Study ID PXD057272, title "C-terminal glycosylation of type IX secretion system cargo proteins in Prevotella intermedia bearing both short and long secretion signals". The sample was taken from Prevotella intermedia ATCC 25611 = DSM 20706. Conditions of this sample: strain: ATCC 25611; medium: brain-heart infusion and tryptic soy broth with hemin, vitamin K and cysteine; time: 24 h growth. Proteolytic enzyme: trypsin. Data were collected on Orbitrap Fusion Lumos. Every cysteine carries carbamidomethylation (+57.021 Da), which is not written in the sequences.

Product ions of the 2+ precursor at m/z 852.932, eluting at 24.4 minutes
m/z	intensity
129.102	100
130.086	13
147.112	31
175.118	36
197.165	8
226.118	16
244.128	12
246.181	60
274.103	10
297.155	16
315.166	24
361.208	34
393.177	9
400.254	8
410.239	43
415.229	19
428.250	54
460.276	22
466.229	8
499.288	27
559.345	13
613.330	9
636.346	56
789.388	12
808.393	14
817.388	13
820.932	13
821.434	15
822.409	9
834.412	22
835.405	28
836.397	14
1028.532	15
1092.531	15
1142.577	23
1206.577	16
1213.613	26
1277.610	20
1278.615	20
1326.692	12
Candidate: ADKLANGSNQM(+15.99)VVDVK, very strong, 99%
Mods: oxidation on M11; Formula: C70H121N21O26S; Neutral mass: 1703.849 Da; Order not fixed by the main ion series: A1-K3, G7-M11
Assigned peaks:
129.102	100	y1-H2O
130.086	13	y1-NH3
147.112	31	y1
175.118	36	none
197.165	8	none
226.118	16	none
244.128	12	int DK
246.181	60	y2
274.103	10	none
297.155	16	b3-H2O
315.166	24	b3
361.208	34	y3
393.177	9	none
400.254	8	a4
410.239	43	b4-H2O
415.229	19	none
428.250	54	b4
460.276	22	y4
466.229	8	y8-NH3++
499.288	27	b5
559.345	13	y5
613.330	9	b6
636.346	56	none
789.388	12	none
808.393	14	none
817.388	13	none
820.932	13	prec-CH4SO++
821.434	15	prec-CH4SO++ isotope
822.409	9	none
834.412	22	none
835.405	28	none
836.397	14	none
1028.532	15	y10-CH4SO
1092.531	15	y10
1142.577	23	y11-CH4SO
1206.577	16	y11
1213.613	26	y12-CH4SO
1277.610	20	y12
1278.615	20	y12 isotope
1326.692	12	y13-CH4SO